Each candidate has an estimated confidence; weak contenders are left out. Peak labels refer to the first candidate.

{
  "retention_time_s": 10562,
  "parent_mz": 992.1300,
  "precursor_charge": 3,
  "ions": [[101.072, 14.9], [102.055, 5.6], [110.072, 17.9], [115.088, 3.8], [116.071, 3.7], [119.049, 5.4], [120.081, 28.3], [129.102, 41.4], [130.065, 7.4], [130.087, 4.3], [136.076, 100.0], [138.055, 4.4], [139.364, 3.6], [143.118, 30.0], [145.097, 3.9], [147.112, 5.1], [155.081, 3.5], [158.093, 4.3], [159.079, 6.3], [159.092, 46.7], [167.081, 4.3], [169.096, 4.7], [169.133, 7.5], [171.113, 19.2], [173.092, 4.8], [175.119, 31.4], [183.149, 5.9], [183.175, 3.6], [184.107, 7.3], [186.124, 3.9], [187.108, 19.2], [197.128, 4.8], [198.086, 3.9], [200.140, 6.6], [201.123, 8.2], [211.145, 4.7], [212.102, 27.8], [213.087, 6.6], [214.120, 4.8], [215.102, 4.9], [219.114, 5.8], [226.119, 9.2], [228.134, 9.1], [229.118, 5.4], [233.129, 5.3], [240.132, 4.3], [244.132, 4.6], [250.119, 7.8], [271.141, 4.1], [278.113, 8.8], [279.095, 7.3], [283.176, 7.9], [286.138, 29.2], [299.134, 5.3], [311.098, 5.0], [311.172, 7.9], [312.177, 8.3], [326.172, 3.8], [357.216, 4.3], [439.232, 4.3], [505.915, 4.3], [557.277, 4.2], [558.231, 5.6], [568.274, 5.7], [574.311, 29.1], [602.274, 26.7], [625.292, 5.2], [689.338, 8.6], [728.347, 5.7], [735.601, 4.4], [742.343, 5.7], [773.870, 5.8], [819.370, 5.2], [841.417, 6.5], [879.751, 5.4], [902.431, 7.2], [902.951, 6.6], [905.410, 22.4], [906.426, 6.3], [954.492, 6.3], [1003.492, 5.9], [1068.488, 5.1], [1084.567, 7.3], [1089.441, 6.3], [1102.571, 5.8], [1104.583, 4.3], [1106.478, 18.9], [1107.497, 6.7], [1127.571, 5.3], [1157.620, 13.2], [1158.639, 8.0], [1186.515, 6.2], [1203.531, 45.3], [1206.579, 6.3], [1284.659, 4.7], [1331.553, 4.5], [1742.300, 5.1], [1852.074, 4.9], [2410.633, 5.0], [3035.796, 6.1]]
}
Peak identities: 175.119 y1 +R, 312.177 y2 +H, 574.311 y4 +YV, 689.338 y5 +D, 905.410 y7 +SE, 1106.478 y9 +NS, 1203.531 y10 +P, 602.274 y10²⁺, 171.113 b2 +GL, 286.138 b3 +D, 728.347 b7, 1003.492 b9 +KF, 1102.571 b10 +V, 158.093 y1-NH3, 557.277 y4-NH3, 1089.441 y9-NH3, 1186.515 y10-NH3, 1084.567 b10-H2O, 143.118 a2, 184.107 int(PN-CO), 187.108 int(DV-CO), 201.123 int(LD-CO), 212.102 int(PN), 215.102 int(DV), 229.118 int(LD), 279.095 int(N[Deamidated]Y), 299.134 int(PNS), 102.055 Imm-E, 110.072 Imm-H, 120.081 Imm-F, 136.076 Imm-Y
Peptide call: GLDVEDVKFVIN[Deamidated]YDYPNSSEDYVHR 0.90; or GLDVEDVKFVINYDYPNSSEDYVHR at M+1 0.05
Deamidation and a 13C precursor both add about 1 Da.
Calculated mass: 2973.3668 Da
Matched intensity: 54%
Source protein: Probable ATP-dependent RNA helicase DDX17 (DDX17, Q92841)
Position in protein: 481-505
Species: Homo sapiens

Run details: Sample origin: Homo sapiens. Conditions of this sample: material: fibroblast cells; treatment: interleukin 1-beta; extract: nuclear protein fraction; method: data-dependent LC-MS/MS, Q Exactive, label-free. Digested with trypsin. Fragmentation was carried out by HCD.